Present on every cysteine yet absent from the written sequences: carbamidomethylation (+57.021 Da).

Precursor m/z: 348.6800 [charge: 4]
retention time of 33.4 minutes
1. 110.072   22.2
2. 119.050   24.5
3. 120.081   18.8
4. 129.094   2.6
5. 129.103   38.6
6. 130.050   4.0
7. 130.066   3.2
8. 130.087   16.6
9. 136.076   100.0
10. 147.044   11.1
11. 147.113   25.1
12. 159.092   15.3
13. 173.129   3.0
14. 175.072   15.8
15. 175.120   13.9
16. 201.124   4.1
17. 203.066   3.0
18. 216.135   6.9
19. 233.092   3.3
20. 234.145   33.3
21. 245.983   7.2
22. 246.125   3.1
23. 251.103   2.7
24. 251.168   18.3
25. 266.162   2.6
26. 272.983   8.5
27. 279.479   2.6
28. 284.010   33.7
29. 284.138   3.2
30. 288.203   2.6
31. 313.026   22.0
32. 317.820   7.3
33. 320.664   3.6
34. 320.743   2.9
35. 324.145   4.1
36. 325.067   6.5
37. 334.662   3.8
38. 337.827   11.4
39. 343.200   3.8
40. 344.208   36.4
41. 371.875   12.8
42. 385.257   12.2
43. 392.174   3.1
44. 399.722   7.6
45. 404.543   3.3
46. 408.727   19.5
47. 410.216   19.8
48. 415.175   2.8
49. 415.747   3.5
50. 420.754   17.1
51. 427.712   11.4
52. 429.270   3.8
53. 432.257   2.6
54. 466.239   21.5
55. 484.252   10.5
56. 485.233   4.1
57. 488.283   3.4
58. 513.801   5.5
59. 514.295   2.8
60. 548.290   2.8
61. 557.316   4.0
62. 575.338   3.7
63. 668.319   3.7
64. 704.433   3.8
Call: YDSWHKEVLSK (very high)
Molecular formula: C64H94N16O19 | Share of listed intensity explained: 43% | Cleavages seen: 6 of 10 | Species: Homo sapiens
Fragment annotation: 110.072 = H immonium, 129.103 = y1-H2O, 130.087 = y1-NH3, 136.076 = Y immonium, 147.113 = y1, 159.092 = W immonium, 216.135 = y2-H2O, 234.145 = y2, 251.103 = a2, 371.875 = y9+++, 410.216 = y10+++, 420.754 = y7++, 429.270 = y4-NH3, 575.338 = y5

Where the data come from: This sample is of Homo sapiens origin. The proteins had been digested by trypsin. Peptide fragmentation: HCD.